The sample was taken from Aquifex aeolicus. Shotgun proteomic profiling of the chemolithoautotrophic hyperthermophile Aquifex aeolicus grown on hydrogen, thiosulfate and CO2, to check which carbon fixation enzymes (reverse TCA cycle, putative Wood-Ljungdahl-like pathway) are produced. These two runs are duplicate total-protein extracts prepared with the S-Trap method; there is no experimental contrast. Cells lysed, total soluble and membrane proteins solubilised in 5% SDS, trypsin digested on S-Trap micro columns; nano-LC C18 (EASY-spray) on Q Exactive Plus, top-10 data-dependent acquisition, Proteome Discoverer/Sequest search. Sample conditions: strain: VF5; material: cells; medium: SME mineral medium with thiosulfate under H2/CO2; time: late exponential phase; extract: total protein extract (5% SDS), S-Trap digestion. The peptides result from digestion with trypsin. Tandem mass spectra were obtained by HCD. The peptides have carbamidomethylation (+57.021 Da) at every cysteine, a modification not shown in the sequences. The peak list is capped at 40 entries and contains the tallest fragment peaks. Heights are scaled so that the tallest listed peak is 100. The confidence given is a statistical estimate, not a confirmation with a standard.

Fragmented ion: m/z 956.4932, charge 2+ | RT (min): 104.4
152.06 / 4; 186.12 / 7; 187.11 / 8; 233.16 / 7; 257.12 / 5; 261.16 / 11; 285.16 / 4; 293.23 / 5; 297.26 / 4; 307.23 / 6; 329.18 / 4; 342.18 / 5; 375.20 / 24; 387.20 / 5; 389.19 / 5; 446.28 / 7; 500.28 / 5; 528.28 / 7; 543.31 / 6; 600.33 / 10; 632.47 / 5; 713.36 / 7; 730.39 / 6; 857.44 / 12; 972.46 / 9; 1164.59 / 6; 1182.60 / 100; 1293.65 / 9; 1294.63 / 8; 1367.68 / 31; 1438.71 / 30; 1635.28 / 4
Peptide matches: {"IFNVAGQPIDEQGPVEAK": 0.99}
Modified residues: none; Elemental formula: C85H134N22O28; Calculated monoisotopic mass: 1910.9738 Da; Mass error: -1.0 ppm; Explained intensity: 78%; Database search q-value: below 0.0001; Protein: ATP synthase subunit beta (atpD, O67828); Protein positions: 101-118; Species: Aquifex aeolicus; Measured neutral mass: 1910.972 Da
Peak identities: 233.16 a2, 257.12 int AGQ, 261.16 b2, 285.16 int NVA, 329.18 y3-H2O, 342.18 int NVAG, 375.20 b3, 528.28 b5-NH3, 543.31 y5, 600.33 y6, 713.36 b7-NH3, 730.39 b7, 857.44 y8, 972.46 y9, 1164.59 y11-H2O, 1182.60 y11, 1367.68 y13, 1438.71 y14